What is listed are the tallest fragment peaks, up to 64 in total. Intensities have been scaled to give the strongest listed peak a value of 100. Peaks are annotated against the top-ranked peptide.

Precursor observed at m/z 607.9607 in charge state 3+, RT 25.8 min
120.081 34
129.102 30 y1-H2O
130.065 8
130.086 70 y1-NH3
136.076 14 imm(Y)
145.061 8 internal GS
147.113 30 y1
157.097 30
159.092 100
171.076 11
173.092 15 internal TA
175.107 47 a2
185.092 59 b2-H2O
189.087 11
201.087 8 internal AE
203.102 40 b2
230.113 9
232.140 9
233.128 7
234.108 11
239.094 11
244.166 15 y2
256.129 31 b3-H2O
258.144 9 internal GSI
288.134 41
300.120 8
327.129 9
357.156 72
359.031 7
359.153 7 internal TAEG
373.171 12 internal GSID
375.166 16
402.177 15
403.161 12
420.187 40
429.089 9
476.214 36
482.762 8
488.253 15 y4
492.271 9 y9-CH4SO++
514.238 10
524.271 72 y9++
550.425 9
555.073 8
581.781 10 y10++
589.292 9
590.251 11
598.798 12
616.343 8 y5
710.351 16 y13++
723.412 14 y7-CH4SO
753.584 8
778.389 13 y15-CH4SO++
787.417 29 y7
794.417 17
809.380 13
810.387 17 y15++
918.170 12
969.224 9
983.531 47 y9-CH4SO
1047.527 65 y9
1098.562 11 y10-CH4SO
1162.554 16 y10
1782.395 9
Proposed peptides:
1) TTAEGSIDPYGNKPM(+15.99)PK, 0.99
Modified residues: oxidation on M15; Formula: C78H124N20O28S; Theoretical neutral mass: 1820.8615 Da; Precursor mass error: -0.7 ppm; Intensity explained: 53%; Order taken from the database: A3-E4, G5-I7, P9-Y10, G11-N12, P14-M15

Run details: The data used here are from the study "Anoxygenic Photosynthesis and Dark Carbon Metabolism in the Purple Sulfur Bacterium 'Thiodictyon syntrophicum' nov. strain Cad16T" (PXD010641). The sample analysed here came from Candidatus Thiodictyon syntrophicum str. Cad16. Enzymatic digestion was performed using trypsin. The instrument was Q Exactive, and the fragmentation method was HCD.